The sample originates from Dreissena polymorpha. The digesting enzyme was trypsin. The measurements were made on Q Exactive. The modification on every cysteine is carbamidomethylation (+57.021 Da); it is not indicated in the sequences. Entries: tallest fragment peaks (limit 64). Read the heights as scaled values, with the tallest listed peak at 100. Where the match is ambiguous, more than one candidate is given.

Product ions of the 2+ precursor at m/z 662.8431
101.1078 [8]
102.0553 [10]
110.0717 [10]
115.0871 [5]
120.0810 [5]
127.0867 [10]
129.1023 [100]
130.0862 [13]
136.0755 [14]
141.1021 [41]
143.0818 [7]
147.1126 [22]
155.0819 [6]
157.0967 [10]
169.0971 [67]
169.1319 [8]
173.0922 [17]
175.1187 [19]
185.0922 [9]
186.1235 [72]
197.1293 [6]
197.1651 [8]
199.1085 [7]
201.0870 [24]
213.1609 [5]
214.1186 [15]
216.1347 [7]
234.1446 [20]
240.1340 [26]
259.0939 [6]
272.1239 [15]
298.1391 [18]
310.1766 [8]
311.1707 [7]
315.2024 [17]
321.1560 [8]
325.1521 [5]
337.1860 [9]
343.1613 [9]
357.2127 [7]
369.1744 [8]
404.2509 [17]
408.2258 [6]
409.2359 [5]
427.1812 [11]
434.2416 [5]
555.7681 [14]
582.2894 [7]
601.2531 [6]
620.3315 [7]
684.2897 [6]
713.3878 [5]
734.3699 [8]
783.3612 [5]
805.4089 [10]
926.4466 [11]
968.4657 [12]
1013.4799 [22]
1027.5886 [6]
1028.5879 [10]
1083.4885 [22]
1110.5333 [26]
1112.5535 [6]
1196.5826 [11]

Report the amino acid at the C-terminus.
K (lysine).

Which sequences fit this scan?
  KLDYANTDGLSK (confident, 99%)

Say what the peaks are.
* 101.11 = a1
* 129.10 = y1-18
* 130.09 = y1-17
* 136.08 = Y immonium
* 147.11 = y1
* 216.13 = y2-18
* 234.14 = y2
* 357.21 = b3
* 404.25 = y4
* 620.33 = y6
* 734.37 = y7
* 805.41 = y8
* 968.47 = y9
* 1083.49 = y10
* 1196.58 = y11
Likely also present: NVPSGTEETVYK [z=2] - b2 214.12, y2 310.18, b3 311.17, y8 926.45, y9 1013.48, y10 1110.53